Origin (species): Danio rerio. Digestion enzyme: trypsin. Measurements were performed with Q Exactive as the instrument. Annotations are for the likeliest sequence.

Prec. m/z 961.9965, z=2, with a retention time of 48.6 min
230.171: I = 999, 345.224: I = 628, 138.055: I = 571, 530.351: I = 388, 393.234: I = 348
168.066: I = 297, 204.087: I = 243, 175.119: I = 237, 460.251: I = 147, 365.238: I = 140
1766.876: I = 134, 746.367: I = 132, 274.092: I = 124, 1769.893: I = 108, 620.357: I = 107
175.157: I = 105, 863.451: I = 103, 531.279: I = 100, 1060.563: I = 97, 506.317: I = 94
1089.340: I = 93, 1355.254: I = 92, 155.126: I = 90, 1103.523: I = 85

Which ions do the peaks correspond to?
175.12 [y(1) +R], 345.22 [y(3) +LG], 460.25 [y(4) +D], 1060.56 [y(10)], 393.23 [b(1) +[+229.1629]-Y], 506.32 [b(2) +I], 620.36 [b(3) +N], 863.45 [b(5) +EN], 365.24 [a(1)], 230.17 [cleaved tag]

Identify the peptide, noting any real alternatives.
[+229.1629]-YINENLTIGTDDLGR, near certain, 99%

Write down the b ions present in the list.
b1, b2, b3 and b5.